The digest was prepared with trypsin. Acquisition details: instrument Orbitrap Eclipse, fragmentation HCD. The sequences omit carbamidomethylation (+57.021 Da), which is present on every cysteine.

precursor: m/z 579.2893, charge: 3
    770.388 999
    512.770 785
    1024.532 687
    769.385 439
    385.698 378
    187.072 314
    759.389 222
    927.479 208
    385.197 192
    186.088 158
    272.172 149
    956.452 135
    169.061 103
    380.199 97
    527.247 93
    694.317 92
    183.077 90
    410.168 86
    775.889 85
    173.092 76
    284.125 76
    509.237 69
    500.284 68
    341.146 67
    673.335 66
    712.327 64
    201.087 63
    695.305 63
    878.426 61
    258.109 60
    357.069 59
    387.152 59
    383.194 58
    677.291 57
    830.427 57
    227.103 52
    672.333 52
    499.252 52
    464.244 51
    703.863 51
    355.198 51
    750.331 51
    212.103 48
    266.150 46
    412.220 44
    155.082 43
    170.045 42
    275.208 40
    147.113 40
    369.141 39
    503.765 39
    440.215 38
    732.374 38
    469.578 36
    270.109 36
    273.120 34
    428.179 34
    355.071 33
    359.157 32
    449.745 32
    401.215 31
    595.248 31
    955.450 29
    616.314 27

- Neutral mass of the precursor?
  It is 1734.846 Da, since (m/z − 1.00728) × 3 gives that value.

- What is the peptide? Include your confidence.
  1. GQSGPEGVPPAPEEEKK [99%]

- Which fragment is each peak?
  y1 +K at 147.113, y2 +K at 275.208, y6 at 759.389, y6^2+ at 380.199, y7 +A at 830.427, y8 +P at 927.479, y8^2+ at 464.244, y9 +P at 1024.532, y9^2+ at 512.770, y13^2+ at 703.863, y14^2+ +G at 732.374, y15^2+ +S at 775.889, b2 +GQ at 186.088, b3 +S at 273.120, b8 at 712.327, y9-H2O^2+ at 503.765, b2-NH3 at 169.061, b5-NH3 at 410.168, b7-H2O at 595.248, b8-H2O at 694.317, b8-NH3 at 695.305, int. GP at 155.082, int. EG at 187.072, int. PE at 227.103, int. PPA at 266.150, int. GPE at 284.125, int. GPEG at 341.146, int. PEGV at 383.194
Apparently also in the isolation window: EAGEPGDVEPR (2+, m/z 578.27): b2 at 201.087, b3 at 258.109, y2 at 272.172, b4 at 387.152, y3 at 401.215, y4 at 500.284, y6 at 672.333, y7 at 769.385, y9 at 955.450